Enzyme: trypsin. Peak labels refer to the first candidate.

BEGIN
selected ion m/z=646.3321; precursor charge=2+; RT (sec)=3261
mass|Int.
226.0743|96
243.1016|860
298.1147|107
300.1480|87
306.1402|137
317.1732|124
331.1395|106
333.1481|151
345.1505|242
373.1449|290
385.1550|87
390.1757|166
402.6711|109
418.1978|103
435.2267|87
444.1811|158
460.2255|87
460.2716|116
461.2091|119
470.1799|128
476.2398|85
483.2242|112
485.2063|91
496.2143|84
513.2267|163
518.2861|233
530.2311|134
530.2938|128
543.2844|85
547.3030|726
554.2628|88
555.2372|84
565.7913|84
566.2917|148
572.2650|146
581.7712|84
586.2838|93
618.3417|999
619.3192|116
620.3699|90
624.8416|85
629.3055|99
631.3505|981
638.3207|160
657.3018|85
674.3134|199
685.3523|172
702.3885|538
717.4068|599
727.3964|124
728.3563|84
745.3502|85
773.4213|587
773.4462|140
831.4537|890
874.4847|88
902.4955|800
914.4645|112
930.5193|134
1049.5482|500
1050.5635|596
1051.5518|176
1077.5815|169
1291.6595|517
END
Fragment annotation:
y(4): 460.2716
y(5) +S: 547.3030
y(6) +A: 618.3417
y(7) +V: 717.4068
y(8) +N: 831.4537
y(9) +A: 902.4955
y(10) +F: 1049.5482
b(2) +[Carbamidomethyl]-NA: 243.1016
b(3) +F: 390.1757
b(4) +A: 461.2091
b(6) +NV: 674.3134
b(7) +A: 745.3502
b(3)-NH3: 373.1449
b(4)-NH3: 444.1811
b(6)-NH3: 657.3018
parent: 1291.6595
Candidates, best first: {"[Carbamidomethyl]-NAFANVASELAK": "long shot, 25%", "other": "likely, 75%"}